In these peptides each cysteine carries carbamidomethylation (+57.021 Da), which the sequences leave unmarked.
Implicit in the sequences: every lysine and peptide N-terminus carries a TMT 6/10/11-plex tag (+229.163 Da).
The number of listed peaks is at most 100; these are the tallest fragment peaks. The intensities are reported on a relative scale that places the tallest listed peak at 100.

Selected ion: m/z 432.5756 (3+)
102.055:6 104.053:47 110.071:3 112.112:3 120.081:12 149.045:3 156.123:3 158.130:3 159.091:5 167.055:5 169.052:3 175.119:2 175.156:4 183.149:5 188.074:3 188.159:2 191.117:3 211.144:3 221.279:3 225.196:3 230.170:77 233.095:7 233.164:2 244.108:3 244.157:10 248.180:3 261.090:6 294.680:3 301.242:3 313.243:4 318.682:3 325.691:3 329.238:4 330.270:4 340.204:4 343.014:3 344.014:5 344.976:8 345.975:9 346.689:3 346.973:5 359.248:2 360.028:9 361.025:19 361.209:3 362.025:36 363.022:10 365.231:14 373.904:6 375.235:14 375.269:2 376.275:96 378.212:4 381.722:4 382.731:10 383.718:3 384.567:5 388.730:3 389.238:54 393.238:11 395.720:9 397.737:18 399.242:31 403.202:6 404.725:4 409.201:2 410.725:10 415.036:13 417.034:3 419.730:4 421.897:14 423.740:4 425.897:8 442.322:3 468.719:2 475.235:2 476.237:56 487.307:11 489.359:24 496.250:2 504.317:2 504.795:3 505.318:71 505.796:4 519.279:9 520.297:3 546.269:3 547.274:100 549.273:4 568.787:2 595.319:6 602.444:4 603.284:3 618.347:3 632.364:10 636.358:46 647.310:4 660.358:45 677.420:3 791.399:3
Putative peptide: MDAIMEK (confident)
Modified residues: only the fixed ones | Elemental formula: C50[13C]8H100N10[15N]2O16S2 | Protein: ATP phosphoribosyltransferase (hisG, A0A6P1ZJL5) | Residues: 234-240 | Protein's organism: Oceanidesulfovibrio marinus | Measured neutral mass: 1294.705 Da
Annotation:
ion	m/z
imm. E	102.055
imm. M	104.053
cleaved tag	230.170
int ME-CO	233.095
y2-H2O^2+	244.157
int ME	261.090
y3^2+	318.682
y1-NH3	359.248
b1	361.209
y1	376.275
b2	476.237
y2-H2O	487.307
y2	505.318
a3	519.279
b3	547.274
y3-H2O	618.347
a4	632.364
y3	636.358
b4	660.358
b5	791.399

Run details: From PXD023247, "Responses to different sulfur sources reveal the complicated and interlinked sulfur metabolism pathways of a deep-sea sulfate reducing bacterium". Sample: Oceanidesulfovibrio marinus. Conditions of this sample: run type: fraction series; strain: CS1; material: cells. Proteins were proteolysed with trypsin. Fragmentation by HCD; spectra measured on Q Exactive Plus.